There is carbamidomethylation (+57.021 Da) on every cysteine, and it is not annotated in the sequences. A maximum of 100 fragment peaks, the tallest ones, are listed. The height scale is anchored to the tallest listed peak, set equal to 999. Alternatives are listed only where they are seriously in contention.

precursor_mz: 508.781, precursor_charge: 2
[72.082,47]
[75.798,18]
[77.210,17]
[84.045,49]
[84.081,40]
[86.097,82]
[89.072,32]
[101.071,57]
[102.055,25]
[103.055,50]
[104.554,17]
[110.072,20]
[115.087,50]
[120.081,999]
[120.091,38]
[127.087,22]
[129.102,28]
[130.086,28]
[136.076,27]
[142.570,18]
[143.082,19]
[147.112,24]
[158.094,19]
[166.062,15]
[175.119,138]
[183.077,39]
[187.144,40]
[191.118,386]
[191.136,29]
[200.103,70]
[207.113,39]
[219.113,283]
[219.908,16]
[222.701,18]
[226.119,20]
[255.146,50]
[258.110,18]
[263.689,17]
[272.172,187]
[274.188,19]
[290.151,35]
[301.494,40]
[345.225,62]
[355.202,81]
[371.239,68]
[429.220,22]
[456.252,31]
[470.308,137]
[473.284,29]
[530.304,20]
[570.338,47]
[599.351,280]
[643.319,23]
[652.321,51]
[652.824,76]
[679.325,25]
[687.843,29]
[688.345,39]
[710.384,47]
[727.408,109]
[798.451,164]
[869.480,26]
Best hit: FAAQEVVPR (confidence 99%)
Modifications: none | Calculated monoisotopic mass: 1015.5451 Da | Explained intensity: 73% | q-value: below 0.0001 | Precursor neutral mass: 1015.547 Da | Order taken from the database: none
Fragment annotation: 175.119 = y1 +R, 272.172 = y2 +P, 371.239 = y3 +V, 470.308 = y4 +V, 599.351 = y5 +E, 727.408 = y6 +Q, 798.451 = y7 +A, 869.480 = y8 +A, 219.113 = b2 +FA, 290.151 = b3 +A, 158.094 = y1-17, 255.146 = y2-17, 710.384 = y6-17, 355.202 = y6-18^2, 191.118 = a2, 115.087 = int AA-28, 143.082 = int AA, 200.103 = int AQ, 258.110 = int QE, 72.082 = imm. V, 84.045 = imm. E-18, 101.071 = imm. Q, 102.055 = imm. E, 120.081 = imm. F

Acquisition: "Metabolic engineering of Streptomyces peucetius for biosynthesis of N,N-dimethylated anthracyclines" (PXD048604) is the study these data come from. Source species: Streptomyces peucetius subsp. caesius. The protein sample was treated with trypsin for digestion. Fragmentation was carried out by HCD, with Q Exactive HF as the instrument.